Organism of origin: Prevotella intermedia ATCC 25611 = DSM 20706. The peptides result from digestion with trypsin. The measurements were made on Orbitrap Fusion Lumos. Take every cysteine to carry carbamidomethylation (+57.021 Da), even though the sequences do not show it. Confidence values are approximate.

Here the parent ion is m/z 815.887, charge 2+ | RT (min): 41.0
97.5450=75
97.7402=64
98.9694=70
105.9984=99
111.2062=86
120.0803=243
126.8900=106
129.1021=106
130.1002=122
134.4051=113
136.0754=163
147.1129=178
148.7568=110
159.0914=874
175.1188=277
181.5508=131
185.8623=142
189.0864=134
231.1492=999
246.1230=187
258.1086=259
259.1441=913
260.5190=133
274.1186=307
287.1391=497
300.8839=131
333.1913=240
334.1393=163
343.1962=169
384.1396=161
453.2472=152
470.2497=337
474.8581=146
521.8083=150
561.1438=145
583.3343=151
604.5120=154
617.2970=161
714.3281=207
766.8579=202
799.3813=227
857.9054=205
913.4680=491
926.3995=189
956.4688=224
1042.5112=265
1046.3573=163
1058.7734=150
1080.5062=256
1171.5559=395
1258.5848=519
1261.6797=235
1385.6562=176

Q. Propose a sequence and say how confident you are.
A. VSWSEEGCILHWK
Probability: 0.99
Other contenders: n/a

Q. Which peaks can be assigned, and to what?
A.
y1 147.1129
y2 333.1913
y3 470.2497
y4 583.3343
y7 913.4680
y8 1042.5112
y9 1171.5559
y10 1258.5848
y1-H2O 129.1021
y11-NH3++ 714.3281
imm(W) 159.0914

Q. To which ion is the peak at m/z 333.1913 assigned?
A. Peak at m/z 333.1913, assigned y2: the last 2 residues (WK), charge 1+.

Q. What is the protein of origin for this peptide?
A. Uncharacterized protein (CTM46_05845, A0A2D3LK99), residues 417 to 429 (other genes whose proteins hold it: 9).